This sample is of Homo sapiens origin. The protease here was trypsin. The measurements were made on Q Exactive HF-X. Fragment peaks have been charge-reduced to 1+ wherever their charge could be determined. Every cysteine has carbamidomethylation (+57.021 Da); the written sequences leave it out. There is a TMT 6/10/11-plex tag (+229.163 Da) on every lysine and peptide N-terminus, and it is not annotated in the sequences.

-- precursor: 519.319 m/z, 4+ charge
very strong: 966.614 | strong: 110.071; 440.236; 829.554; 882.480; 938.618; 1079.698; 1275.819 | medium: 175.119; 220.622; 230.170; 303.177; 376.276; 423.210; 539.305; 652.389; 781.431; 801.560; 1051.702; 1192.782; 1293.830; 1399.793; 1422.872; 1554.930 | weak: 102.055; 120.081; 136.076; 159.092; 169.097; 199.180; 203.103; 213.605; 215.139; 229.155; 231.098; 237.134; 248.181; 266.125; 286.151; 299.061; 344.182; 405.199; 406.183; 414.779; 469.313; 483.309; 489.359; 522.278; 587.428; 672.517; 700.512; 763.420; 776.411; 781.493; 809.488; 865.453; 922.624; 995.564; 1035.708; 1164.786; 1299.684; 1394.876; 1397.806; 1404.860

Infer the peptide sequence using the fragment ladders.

A neutral mass of 2073.247 Da follows from the precursor at m/z 519.319 with charge 4+.

The y series is read from the C-terminus and starts from water plus a proton (19.018):
y1 175.119: +156.101 = R
y2 303.177: +128.058 = Q
y3 440.236: +137.059 = H
y4 539.305: +99.069 = V
y5 652.389: +113.084 = L/I
y6 781.431: +129.042 = E
y7 882.480: +101.049 = T
y8 995.564: +113.084 = L/I
Delta (MH+ - last y): 1078.69 = a stretch that the mass alone does not identify

b-ion series, N-terminus onward, starting at 1.007 (a proton):
b1 587.428: +586.421 = K(+229.16) with the terminal +229.16
b2 700.512: +113.084 = L/I
b3 829.554: +129.042 = E
b4 966.614: +137.060 = H
b5 1079.698: +113.084 = L/I
b6 1192.782: +113.084 = L/I
b7 1293.830: +101.048 = T
b8 1422.872: +129.042 = E

Peptide: KLEHLITELVHQR | calculated mass: 2073.246 Da. The masses do not tell L from I, so that choice is not read from the ladders.

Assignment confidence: confident, 99%
Interpreted peaks:
966.614  b(4)
829.554  b(3)
1079.698  b(5)
938.618  a(4)
110.071  immonium H
440.236  y(3)
882.480  y(7)
1275.819  b(7)-18
539.305  y(4)
1051.702  a(5)
652.389  y(5)
230.170  tag ion
1192.782  b(6)
1422.872  b(8)
175.119  y(1)
781.431  y(6)
303.177  y(2)
801.560  a(3)
220.622  y(3)^2+
423.210  y(3)-17
1293.830  b(7)
1164.786  a(6)
1404.860  b(8)-18
995.564  y(8)
231.098  int(TE)
700.512  b(2)
266.125  int(HQ)
286.151  y(2)-17
587.428  b(1)
344.182  int(ITE)
763.420  y(6)-18
672.517  a(2)
237.134  int(VH)
203.103  int(TE-28)
865.453  y(7)-17
102.055  immonium E
1394.876  a(8)
215.139  int(IT)
522.278  y(4)-17